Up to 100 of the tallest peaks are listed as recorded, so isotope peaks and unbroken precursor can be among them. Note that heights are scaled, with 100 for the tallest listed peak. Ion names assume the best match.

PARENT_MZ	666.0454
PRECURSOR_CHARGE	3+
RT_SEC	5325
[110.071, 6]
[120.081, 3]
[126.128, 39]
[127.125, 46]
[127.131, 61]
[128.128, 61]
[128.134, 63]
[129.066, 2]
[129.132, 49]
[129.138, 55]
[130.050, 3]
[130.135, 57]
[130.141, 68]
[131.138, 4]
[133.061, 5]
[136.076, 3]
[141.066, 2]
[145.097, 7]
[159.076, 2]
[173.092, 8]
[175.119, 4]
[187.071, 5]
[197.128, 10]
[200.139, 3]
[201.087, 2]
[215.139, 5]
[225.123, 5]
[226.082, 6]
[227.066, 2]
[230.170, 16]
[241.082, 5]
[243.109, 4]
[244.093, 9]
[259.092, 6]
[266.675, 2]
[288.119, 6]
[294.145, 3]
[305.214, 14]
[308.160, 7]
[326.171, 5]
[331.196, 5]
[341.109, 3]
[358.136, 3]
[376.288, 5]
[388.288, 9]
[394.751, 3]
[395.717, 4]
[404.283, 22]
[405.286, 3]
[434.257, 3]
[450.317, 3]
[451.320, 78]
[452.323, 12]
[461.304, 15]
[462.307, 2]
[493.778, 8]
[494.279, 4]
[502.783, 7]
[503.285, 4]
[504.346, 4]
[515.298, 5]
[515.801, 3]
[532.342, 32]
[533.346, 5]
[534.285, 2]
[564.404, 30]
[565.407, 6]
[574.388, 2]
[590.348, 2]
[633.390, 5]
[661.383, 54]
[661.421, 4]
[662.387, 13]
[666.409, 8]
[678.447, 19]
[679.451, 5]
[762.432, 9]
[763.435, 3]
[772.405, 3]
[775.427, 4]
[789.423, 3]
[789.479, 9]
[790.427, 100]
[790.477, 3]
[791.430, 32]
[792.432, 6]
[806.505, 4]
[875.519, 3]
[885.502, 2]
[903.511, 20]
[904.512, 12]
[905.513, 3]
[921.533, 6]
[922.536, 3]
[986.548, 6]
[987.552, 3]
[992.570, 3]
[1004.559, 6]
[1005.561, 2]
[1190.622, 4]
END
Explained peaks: 451.320: y1 +K(+304.21); 564.404: y2 +L; 678.447: y3 +N; 806.505: y4 +Q; 921.533: y5 +D; 992.570: y6 +A; 404.283: b1 +(+304.21)-V; 461.304: b2 +G; 532.342: b3 +A; 661.383: b4 +E; 790.427: b5 +E; 903.511: b6 +L; 1004.559: b7 +T; 1190.622: b9 +AD; 661.421: y3-NH3; 789.479: y4-NH3; 885.502: b6-H2O; 986.548: b7-H2O; 376.288: a1; 504.346: a3; 633.390: a4; 762.432: a5; 875.519: a6; 129.066: internal-GA; 145.097: internal-TA-CO; 159.076: internal-AD-CO; 173.092: internal-TA; 187.071: internal-AD; 197.128: internal-LT-H2O; 201.087: internal-AE; 215.139: internal-LT; 241.082: internal-EE-H2O; 243.109: internal-QN; 244.093: internal-DQ; 259.092: internal-EE; 288.119: internal-TAD; 358.136: internal-DQN; 305.214: tag ion; 126.128: reporter ion; 127.125: reporter ion; 127.131: reporter ion; 128.128: reporter ion; 128.134: reporter ion; 129.132: reporter ion; 129.138: reporter ion; 130.135: reporter ion; 130.141: reporter ion; 131.138: reporter ion; 405.286: b1 iso1; 452.323: y1 iso1; 462.307: b2 iso1; 533.346: b3 iso1; 565.407: y2 iso1; 662.387: b4 iso1; 679.451: y3 iso1; 763.435: a5 iso1; 790.477: y4-NH3 iso1; 791.430: b5 iso1; 792.432: b5 iso2; 904.512: b6 iso1; 905.513: b6 iso2; 922.536: y5 iso1; 987.552: b7-H2O iso1; 1005.561: b7 iso1
Candidates, best first:
#1 (+304.21)-VGAEELTADQNLK(+304.21), 0.99
Formula: C74[13C]14H148N18[15N]4O29 | Monoisotopic mass: 1995.1134 Da | Share of listed intensity explained: 88% | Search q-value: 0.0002 | Protein: Ribosomal RNA processing protein 1 homolog A (RRP1, P56182) | Protein positions: 180-192 | Order not shown by the fragments: none

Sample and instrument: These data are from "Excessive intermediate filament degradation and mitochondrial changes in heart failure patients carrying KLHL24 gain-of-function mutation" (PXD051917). The sample originates from Homo sapiens. Protease used: trypsin. Tandem mass spectra were obtained on Orbitrap Exploris 480 by means of HCD fragmentation.